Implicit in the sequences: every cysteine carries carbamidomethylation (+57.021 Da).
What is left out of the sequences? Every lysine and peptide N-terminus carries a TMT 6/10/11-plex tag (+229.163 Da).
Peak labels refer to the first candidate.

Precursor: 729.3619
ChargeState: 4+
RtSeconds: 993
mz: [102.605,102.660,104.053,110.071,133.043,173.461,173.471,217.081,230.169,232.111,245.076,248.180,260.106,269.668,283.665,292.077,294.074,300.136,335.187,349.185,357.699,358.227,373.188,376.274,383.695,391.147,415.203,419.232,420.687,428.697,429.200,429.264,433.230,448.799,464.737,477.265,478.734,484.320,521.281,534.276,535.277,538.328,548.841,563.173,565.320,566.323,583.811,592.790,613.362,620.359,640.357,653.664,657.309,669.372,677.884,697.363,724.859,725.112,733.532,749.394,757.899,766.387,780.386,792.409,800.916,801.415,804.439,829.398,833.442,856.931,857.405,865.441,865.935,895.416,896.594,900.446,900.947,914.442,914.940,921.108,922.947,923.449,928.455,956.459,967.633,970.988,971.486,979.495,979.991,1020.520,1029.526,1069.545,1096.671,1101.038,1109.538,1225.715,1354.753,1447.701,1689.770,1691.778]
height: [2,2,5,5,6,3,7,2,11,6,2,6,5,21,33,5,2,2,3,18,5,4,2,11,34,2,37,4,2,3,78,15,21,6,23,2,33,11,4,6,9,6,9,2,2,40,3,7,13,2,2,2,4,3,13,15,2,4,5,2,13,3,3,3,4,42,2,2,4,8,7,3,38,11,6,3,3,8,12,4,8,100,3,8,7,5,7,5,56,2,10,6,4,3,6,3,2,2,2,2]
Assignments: y11(2+) at 923.449, b5(2+) at 429.200, y12(2+) at 979.991, y9(2+) at 801.415, b3 at 566.323, y10(2+) at 865.935, b6(2+) at 478.734, b3(2+) at 283.665, b4(2+) at 349.185, b4 at 697.363, b2 at 429.264, y6(2+) at 613.362, y7(2+) at 677.884, y8(2+) at 757.899, y11-NH3(2+) at 914.940, tag ion at 230.169, y1 at 376.274, y4(2+) at 484.320, y13(2+) at 1029.526, b7(2+) at 535.277, y5(2+) at 548.841, y10-H2O(2+) at 856.931, y11-H2O(2+) at 914.442, b6 at 956.459, y12-NH3(2+) at 971.486, b8(2+) at 592.790, y4 at 967.633, immonium C(cam) at 133.043, b7 at 1069.545, a3 at 538.328, y3(2+) at 448.799, y14(2+) at 1109.538, internal CV-CO at 232.111, y3 at 896.594, immonium H at 110.071, y2 at 733.532, immonium M at 104.053, y12-H2O(2+) at 970.988, internal MC at 292.077, internal CV at 260.106, b1 at 358.227, y5 at 1096.671, precursor-NH3(4+) at 725.112, b9(2+) at 657.309, y7-NH3(2+) at 669.372, y9-H2O(2+) at 792.409, y6 at 1225.715, y13-H2O(2+) at 1020.520, y7 at 1354.753, internal MCV at 391.147, y12(3+) at 653.664, precursor-H2O(4+) at 724.859, b5-NH3(2+) at 420.687, internal CVL at 373.188, internal ES at 217.081, y16(3+) at 829.398, internal N(+0.98)E at 245.076
Leading candidate: QAHMCVLN(+0.98)ESCEEEAYKK
Match probability: 99%
Bond coverage: 17 of 17 | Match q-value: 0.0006 | Protein match: 40S ribosomal protein S12 (CTHT_0070080, G0SHH9) | Residues: 58-75

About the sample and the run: Sample: Thermochaetoides thermophila. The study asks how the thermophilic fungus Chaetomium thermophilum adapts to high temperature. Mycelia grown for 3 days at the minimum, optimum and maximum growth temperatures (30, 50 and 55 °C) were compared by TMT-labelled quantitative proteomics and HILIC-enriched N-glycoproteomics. Proteins were proteolysed with trypsin. Which instrument and fragmentation? Q Exactive Plus and HCD.